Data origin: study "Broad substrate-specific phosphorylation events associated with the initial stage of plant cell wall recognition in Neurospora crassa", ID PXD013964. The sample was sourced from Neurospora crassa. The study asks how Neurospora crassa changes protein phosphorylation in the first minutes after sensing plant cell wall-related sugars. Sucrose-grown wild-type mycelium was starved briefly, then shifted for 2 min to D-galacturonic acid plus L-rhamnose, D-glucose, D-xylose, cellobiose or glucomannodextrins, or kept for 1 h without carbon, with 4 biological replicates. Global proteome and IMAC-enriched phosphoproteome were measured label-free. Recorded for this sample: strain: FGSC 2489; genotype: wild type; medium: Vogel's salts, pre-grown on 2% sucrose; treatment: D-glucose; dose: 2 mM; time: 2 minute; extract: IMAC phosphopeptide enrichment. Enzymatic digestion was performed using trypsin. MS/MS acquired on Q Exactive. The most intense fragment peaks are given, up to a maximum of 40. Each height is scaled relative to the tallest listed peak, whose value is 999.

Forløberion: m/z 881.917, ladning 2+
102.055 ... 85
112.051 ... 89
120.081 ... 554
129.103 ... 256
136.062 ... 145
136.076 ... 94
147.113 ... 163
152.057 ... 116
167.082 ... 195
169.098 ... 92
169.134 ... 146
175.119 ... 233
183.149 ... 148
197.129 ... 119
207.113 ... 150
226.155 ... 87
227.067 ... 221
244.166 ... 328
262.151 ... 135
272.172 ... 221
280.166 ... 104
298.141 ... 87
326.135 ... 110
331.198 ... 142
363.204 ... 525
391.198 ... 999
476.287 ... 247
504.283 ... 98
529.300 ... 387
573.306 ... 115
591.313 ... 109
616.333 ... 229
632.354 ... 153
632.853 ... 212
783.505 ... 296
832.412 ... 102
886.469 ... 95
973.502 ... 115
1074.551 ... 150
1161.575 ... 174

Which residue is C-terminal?
Lysine, K.

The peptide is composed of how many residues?
It contains 17 residues.

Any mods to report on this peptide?
Yes, it carries cyclisation to pyroglutamate on the N-terminus and phosphorylation on S3.

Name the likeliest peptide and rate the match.
1. [Gln->pyro-Glu]-QIS[Phospho]PLSTSGNVSPTSPK - secure

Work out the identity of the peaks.
y_1-H2O = 129.103; y_1 = 147.113; a_2 = 197.129; b_2-H2O = 207.113; y_2-H2O = 226.155; y_2 = 244.166; y_3 = 331.198; b_4-H3PO4 = 391.198; b_5-H3PO4 = 504.283; y_5 = 529.300; b_6-H3PO4 = 591.313; y_6 = 616.333; y_9 = 886.469; y_10 = 973.502; y_11 = 1074.551; y_12 = 1161.575

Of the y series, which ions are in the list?
y1, y2, y3, y5, y6, y9, y10, y11 and y12.

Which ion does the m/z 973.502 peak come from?
At m/z 973.502: y_10, corresponding to the last 10 residues (SGNVSPTSPK), charge 1+.

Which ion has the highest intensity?
The m/z 391.198 peak is b_4-H3PO4, meaning the first 4 residues (QISP), charge 1+ after loss of phosphoric acid.